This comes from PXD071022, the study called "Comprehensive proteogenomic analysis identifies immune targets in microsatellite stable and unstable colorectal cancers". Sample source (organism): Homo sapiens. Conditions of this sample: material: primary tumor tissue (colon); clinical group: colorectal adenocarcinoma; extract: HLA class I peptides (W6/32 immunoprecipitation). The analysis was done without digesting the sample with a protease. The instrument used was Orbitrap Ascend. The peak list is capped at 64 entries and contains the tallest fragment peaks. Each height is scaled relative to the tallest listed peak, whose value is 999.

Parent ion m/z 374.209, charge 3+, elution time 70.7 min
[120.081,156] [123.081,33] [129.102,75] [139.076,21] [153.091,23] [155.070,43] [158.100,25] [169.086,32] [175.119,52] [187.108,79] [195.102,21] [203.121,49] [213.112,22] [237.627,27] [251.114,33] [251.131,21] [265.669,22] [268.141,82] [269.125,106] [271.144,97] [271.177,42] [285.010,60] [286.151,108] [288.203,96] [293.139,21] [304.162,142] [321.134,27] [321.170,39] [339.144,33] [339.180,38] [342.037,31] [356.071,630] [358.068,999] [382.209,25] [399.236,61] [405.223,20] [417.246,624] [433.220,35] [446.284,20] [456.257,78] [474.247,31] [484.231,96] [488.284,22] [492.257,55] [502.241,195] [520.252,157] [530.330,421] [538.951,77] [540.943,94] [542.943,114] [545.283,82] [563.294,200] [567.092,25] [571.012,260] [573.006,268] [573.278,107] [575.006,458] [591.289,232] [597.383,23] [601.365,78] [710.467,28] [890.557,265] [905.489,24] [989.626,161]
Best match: ERFSALERL
Match confidence: almost certain
PTMs: none; Elemental formula: C49H81N15O15; Backbone bonds with an ion: 6 of 8; Protein: Spectrin beta chain, non-erythrocytic 1 (SPTBN1, Q01082); Position in protein: 2071-2079; Taxon: Homo sapiens; Observed mass: 1119.605 Da
Marked peaks: 417.246 is y3; 530.330 is y4; 591.289 is b5; 563.294 is a5; 502.241 is b4-H2O; 520.252 is b4; 120.081 is immonium F; 286.151 is b2; 573.278 is b5-H2O; 269.125 is b2-NH3; 288.203 is y2; 268.141 is b2-H2O; 601.365 is y5; 399.236 is y3-H2O; 492.257 is a4; 271.177 is y2-NH3; 433.220 is b3; 265.669 is y4^2+; 405.223 is a3